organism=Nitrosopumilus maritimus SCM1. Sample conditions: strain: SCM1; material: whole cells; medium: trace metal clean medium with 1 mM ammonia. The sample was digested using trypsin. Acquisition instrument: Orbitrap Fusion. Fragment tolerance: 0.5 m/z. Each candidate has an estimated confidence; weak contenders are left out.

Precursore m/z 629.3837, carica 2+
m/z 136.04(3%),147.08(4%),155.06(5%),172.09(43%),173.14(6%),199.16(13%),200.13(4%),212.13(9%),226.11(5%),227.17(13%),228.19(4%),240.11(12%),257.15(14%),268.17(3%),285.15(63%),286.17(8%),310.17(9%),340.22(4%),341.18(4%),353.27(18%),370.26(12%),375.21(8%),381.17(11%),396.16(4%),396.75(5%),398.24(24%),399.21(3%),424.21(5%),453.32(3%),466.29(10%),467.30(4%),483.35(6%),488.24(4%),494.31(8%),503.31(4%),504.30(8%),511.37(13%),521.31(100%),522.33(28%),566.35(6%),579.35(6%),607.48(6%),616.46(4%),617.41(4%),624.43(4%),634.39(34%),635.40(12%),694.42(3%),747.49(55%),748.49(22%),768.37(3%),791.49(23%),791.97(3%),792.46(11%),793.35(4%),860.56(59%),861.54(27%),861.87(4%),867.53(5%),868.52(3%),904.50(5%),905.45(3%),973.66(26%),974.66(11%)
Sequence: GNLLILLPNYK
How sure: 0.99
Not ruled out: none found
Mods: none
Precursor mass error: +2.9 ppm
Matched intensity: 74%
Bond coverage: 9 of 10
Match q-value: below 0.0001
Protein: Beta-lactamase domain protein (Nmar_1358, A9A2L5)
Protein positions: 352-362
Fragment matches: 136.04 is immonium Y | 147.08 is y1 | 155.06 is b2-NH3 | 172.09 is b2 | 257.15 is a3 | 268.17 is b3-NH3 | 285.15 is b3 | 310.17 is y2 | 370.26 is a4 | 381.17 is b4-NH3 | 398.24 is b4 | 399.21 is b4 isotope | 424.21 is y3 | 483.35 is a5 | 494.31 is b5-NH3 | 503.31 is y4-H2O | 504.30 is y4-NH3 | 511.37 is b5 | 521.31 is y4 | 522.33 is y4 isotope | 607.48 is b6-NH3 | 617.41 is y5-NH3 | 624.43 is b6 | 634.39 is y5 | 635.40 is y5 isotope | 747.49 is y6 | 748.49 is y6 isotope | 860.56 is y7 | 861.54 is y7 isotope | 973.66 is y8 | 974.66 is y8 isotope